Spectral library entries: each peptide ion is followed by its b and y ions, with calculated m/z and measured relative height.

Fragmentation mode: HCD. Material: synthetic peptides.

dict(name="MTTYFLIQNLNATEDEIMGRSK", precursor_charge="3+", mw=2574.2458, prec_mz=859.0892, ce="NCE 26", mz=[147.11, 233.10, 334.14, 447.27, 497.21, 578.31, 618.80, 644.27, 675.82, 732.36, 757.36, 789.38, 820.43, 853.41, 909.95, 935.46, 966.50, 1040.03, 1064.50, 1121.56, 1165.55, 1172.09, 1222.61, 1236.59, 1350.63, 1577.76], relInt=[4, 18, 5, 7, 4, 6, 4, 5, 6, 4, 5, 26, 5, 69, 100, 6, 85, 91, 4, 32, 8, 40, 11, 4, 8, 4], ion=["y1", "b2", "b3", "y4", "b4", "y5", "y11^2", "b5", "y12^2", "y13^2", "b6", "y14^2", "y7", "y15^2", "y16^2", "y8", "y17^2", "y18^2", "y9", "y19^2", "y10", "y20^2", "y21^2", "y11", "y12", "y14"])

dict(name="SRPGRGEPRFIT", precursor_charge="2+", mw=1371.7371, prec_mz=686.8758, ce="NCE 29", mz=[120.07, 244.14, 398.21, 497.27, 554.32, 565.31, 570.80, 611.34, 627.35, 633.37, 740.38, 819.44, 1129.61], relInt=[3, 18, 4, 24, 9, 19, 6, 14, 43, 100, 59, 11, 27], ion=["y1", "b2", "b4", "b9^2", "b5", "y10^2", "b10^2", "b6", "b11^2", "y5", "b7", "y7", "y10"])

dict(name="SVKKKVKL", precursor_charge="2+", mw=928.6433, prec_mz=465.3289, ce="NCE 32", mz=[187.11, 260.20, 372.28, 399.78, 421.81, 487.36, 615.46, 670.46, 743.55], relInt=[26, 42, 77, 92, 17, 29, 65, 43, 100], ion=["b2", "y2", "y6^2", "b7^2", "y7^2", "y4", "y5", "b6", "y6"])

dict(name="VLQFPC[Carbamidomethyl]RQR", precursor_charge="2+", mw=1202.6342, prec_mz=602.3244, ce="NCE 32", mz=[175.12, 213.16, 303.18, 341.22, 358.68, 432.22, 459.28, 496.25, 552.79, 716.36, 863.43, 901.47, 991.49, 1029.53], relInt=[61, 54, 19, 100, 29, 25, 4, 55, 59, 47, 18, 22, 11, 20], ion=["y1", "b2", "y2", "b3", "y5^2", "y6^2", "y3", "y7^2", "y8^2", "y5", "y6", "b7", "y7", "b8"])